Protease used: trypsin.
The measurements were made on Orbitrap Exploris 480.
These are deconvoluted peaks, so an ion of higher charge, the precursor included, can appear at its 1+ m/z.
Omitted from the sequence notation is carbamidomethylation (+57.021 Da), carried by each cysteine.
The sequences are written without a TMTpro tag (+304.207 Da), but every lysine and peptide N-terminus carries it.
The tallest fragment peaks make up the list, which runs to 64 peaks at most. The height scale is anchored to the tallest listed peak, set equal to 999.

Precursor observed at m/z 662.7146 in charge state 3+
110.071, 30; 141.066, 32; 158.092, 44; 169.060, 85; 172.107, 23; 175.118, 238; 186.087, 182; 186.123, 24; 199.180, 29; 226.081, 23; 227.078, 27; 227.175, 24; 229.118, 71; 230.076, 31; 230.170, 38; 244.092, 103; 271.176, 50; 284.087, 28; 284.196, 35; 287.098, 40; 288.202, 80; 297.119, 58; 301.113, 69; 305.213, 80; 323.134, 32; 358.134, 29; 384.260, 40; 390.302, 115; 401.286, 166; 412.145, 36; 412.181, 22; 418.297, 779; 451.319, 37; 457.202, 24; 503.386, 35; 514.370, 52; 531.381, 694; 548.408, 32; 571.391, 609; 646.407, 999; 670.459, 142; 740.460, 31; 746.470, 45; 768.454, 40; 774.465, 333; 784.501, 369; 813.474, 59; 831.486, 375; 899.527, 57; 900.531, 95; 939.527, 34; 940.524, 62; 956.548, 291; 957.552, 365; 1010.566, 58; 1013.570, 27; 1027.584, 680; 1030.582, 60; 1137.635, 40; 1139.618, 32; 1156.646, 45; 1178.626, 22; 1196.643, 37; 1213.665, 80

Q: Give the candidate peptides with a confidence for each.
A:
* LLDQGQAGDNVGILLR (0.99)

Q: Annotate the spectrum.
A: 646.407: b3, 418.297: b1, 531.381: b2, 1027.584: y10, 571.391: y5, 831.486: b5, 784.501: y7, 774.465: b4, 956.548: y9, 175.118: y1, 186.087: int QG, 401.286: y3, 670.459: y6, 390.302: a1, 244.092: int DQ, 288.202: y2, 305.213: whole tag, 229.118: int LD, 301.113: int DQG, 1030.582: b7, 813.474: b5-H2O, 1010.566: y10-NH3, 899.527: y8, 514.370: y4, 271.176: y2-NH3, 746.470: a4, 158.092: y1-NH3, 287.098: int GDN, 384.260: y3-NH3, 1137.635: y11-H2O, 503.386: a2, 284.196: int GIL, 939.527: y9-NH3, 230.076: int DN, 199.180: int IL-CO, 358.134: int AGDN, 227.175: int IL

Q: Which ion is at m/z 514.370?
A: m/z 514.370 is labelled y4, which refers to the last 4 residues (ILLR), charge 1+.